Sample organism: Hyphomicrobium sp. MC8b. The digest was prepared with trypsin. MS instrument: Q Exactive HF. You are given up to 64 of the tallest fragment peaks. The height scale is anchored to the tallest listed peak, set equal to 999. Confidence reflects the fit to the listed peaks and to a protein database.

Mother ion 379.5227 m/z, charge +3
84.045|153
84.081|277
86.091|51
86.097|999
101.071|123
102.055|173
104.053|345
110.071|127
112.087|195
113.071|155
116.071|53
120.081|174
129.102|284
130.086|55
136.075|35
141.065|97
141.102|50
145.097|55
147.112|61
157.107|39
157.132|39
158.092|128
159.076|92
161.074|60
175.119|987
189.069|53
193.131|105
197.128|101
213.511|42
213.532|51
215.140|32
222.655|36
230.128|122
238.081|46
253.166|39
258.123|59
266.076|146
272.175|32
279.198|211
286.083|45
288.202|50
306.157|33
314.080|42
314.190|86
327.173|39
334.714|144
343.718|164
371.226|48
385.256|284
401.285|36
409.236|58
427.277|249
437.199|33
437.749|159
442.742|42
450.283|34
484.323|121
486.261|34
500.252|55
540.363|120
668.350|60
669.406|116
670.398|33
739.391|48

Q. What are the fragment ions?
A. 84.05 imm E-H2O, 86.10 imm L/I, 102.06 imm E, 104.05 imm M, 112.09 imm R-NH3, 157.11 y1-H2O, 158.09 y1-NH3, 161.07 int. GM-CO, 175.12 y1, 189.07 int. GM, 222.66 y3++, 279.20 y4++, 314.19 y2-NH3, 334.71 y5-H2O++, 343.72 y5++, 409.24 y6++, 427.28 y3-NH3, 437.75 y7++, 486.26 y8-H2O++, 540.36 y4-NH3, 669.41 y5-NH3

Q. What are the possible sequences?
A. M(ox)DGMELLRR
Assignment confidence: 99%

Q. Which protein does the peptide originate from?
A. Two component transcriptional regulator, winged helix family (SAMN04488557_0409, A0A1I7MV67, Hyphomicrobium facile), residues 61 to 69 (shared; other genes: 1).

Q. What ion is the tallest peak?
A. Identity of m/z 86.097: imm L/I - the immonium ion of leucine or isoleucine.